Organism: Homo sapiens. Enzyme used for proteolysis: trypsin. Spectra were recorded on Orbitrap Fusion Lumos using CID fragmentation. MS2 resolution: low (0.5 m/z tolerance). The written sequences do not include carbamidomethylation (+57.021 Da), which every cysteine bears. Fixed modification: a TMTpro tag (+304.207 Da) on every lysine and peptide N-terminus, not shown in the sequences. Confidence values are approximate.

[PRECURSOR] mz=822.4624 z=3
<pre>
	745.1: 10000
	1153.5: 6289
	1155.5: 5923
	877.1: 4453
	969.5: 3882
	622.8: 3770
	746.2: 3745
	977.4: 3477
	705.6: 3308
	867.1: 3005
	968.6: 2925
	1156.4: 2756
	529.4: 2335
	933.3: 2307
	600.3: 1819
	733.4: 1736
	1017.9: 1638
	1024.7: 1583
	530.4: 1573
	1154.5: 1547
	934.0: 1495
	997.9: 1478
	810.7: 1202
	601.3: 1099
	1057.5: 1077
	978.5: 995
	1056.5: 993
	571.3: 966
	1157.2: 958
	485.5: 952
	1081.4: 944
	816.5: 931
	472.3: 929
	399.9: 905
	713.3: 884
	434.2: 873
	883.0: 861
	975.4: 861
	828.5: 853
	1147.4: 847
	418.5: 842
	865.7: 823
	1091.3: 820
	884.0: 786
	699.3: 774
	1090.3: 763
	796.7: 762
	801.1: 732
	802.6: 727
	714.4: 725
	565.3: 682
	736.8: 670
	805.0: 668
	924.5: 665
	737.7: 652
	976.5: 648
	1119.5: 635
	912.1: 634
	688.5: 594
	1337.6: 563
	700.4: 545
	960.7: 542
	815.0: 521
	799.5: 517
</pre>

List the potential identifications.
ILSDEDKPLFGPLPCR (confident, 98%)

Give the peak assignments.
{"699.3": "y6", "1056.5": "y9", "745.1": "y10(2+)", "802.6": "y11(2+)", "867.1": "y12(2+)", "924.5": "y13(2+)", "1024.7": "y15(2+)", "733.4": "b4", "977.4": "b6", "705.6": "b7(2+)", "810.7": "b9(2+)", "1017.9": "b13(2+)", "828.5": "y7-H2O", "600.3": "b3-H2O", "816.5": "precursor-H2O(3+)", "978.5": "b6+i"}

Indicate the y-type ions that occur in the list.
y6, y9, y10, y11, y12, y13 and y15.